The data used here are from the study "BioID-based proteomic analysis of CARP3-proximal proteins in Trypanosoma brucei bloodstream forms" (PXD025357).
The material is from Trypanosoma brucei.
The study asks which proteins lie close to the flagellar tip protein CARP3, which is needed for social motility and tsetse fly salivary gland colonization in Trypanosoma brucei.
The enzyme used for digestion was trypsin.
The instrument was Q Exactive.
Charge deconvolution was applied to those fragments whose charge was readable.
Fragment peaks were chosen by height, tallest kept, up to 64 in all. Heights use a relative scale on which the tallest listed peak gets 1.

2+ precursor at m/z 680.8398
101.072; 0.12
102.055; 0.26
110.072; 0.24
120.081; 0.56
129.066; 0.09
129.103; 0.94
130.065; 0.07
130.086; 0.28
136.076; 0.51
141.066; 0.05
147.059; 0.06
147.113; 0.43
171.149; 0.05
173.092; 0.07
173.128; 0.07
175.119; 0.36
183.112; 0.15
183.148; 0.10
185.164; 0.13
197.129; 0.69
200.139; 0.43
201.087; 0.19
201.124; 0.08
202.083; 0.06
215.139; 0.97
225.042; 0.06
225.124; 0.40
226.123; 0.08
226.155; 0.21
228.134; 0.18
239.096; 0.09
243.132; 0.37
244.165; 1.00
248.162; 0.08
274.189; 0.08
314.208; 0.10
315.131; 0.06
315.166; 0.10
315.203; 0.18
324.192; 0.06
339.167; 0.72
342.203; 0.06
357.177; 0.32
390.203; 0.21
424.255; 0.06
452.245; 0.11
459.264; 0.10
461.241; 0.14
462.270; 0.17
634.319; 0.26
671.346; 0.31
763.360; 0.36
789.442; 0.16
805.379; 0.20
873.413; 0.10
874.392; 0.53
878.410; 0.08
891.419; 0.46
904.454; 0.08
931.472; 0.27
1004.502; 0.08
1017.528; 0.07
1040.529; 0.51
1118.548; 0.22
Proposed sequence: ELNIQEGDFAPK
Confidence in the match: 99%
Next best: none found
Theoretical neutral mass: 1359.6670 Da | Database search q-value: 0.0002 | Observed mass: 1359.665 Da | Order not shown by the fragments: E1-L2, G7-D8
Matched peaks: 101.072 imm Q; 102.055 a(1); 120.081 imm F; 129.103 y(1)-H2O; 130.086 y(1)-NH3; 147.113 y(1); 200.139 int(LN-CO); 215.139 a(2); 225.124 b(2)-H2O; 226.155 y(2)-H2O; 228.134 int(LN); 243.132 b(2); 244.165 y(2); 315.131 int(QEG); 315.203 y(3); 339.167 b(3)-H2O; 357.177 b(3); 452.245 b(4)-H2O; 462.270 y(4); 634.319 y(6); 763.360 y(7); 873.413 y(8)-H2O; 874.392 y(8)-NH3; 891.419 y(8); 1004.502 y(9); 1118.548 y(10)